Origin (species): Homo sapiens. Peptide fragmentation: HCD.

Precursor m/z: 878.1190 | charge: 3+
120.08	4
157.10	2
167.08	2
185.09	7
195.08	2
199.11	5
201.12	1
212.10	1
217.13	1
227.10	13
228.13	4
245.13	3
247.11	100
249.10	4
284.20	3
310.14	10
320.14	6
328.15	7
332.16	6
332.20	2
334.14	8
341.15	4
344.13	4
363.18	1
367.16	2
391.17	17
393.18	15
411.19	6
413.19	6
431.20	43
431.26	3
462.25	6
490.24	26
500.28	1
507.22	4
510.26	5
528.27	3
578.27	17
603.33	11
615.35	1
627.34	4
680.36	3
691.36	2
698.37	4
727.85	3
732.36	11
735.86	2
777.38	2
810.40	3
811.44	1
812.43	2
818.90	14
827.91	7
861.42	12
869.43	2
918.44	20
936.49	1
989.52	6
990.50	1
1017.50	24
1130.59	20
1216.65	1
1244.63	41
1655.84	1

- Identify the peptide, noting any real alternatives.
  (pyro)-QHAAVLEEGVLNPETTVVAIFPSPM (confidence 99%)

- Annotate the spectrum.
  Imm-F 120.08; internal GV 157.10; internal PS-H2O 167.08; internal PS 185.09; internal PE-CO 199.11; internal TV 201.12; internal NP 212.10; internal FP-CO 217.13; internal PE 227.10; internal LN 228.13; internal FP 245.13; y2 247.11; b2 249.10; internal AVL 284.20; internal PET-H2O 310.14; b3 320.14; internal PET 328.15; internal FPS 332.16; internal AIF 332.20; y3 334.14; internal NPE 341.15; a4 363.18; b4 391.17; y4-H2O 413.19; y4 431.20; a5 462.25; b5 490.24; internal PETTV 528.27; y5 578.27; b6 603.33; internal PETTVV 627.34; y6 691.36; b7 732.36; b14^2 735.86; b15-H2O^2 777.38; b16-H2O^2 827.91; b8 861.42; b9 918.44; b10 1017.50; b11 1130.59; b12 1244.63

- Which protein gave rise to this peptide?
  Bifunctional 3'-phosphoadenosine 5'-phosphosulfate synthase 1 (PAPSS1, O43252), residues 471 to 495.

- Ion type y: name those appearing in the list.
  y2, y3, y4, y5 and y6.

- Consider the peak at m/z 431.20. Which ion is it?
  That's y4 at m/z 431.20, in other words the last 4 residues (PSPM), charge 1+.